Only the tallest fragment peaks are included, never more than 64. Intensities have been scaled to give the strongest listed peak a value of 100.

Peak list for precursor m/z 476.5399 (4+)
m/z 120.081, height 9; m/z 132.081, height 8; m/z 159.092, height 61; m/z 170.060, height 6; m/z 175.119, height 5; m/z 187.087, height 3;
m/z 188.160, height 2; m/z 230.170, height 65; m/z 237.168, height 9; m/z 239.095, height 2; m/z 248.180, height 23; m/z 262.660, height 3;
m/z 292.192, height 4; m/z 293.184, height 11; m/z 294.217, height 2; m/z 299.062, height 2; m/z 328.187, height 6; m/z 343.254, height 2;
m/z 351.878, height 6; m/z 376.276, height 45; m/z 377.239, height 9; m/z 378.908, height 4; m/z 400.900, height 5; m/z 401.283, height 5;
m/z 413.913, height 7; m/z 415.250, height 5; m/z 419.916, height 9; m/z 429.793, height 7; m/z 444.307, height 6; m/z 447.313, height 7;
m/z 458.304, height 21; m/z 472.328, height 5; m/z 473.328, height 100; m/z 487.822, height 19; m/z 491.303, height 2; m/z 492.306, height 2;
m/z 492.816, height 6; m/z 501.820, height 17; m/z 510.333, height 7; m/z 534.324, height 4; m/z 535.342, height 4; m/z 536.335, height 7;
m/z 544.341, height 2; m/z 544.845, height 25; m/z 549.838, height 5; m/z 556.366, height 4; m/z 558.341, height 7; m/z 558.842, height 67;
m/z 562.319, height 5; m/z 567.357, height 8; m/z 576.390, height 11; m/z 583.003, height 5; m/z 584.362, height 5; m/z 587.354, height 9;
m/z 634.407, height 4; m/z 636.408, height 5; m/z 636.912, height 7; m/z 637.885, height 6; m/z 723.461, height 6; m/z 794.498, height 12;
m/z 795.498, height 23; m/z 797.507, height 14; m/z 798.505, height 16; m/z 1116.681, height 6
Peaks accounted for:
- y1 +K(+229.16), 376.276
- y2 +P, 473.328
- y2²⁺, 237.168
- b1²⁺ +(+229.16)-K(+229.16), 294.217
- b3²⁺ +LT, 401.283
- b4²⁺ +G, 429.793
- b5²⁺ +G, 458.304
- b6²⁺ +S, 501.820
- b7 +N, 1116.681
- b7²⁺, 558.842
- y3-NH3, 584.362
- b6-H2O²⁺, 492.816
- b7-H2O²⁺, 549.838
- immonium W, 159.092
- tag ion, 230.170
Best hit: (+229.16)-K(+229.16)LTGGSNWQPK(+229.16)
How sure: 0.99
Modified residues: a TMT 6/10/11-plex tag on the N-terminus, a TMT 6/10/11-plex tag on K1 and a TMT 6/10/11-plex tag on K11
Error: +0.5 ppm
Matched intensity: 54%
Backbone bonds with an ion: 8 of 10
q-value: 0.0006
Measured neutral mass: 1902.130 Da
Order not fixed by the main ion series: L2-T3, W8-Q9

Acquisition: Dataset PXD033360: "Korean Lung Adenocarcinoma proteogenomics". Species: Homo sapiens. Conditions of this sample: material: lung tissue; clinical group: never-smoker lung adenocarcinoma without EGFR or ALK alteration; extract: tryptic peptides, high-pH reversed-phase fraction, global proteome; fraction: 3. Digestion: trypsin. Instrument = Q Exactive; fragmentation = HCD.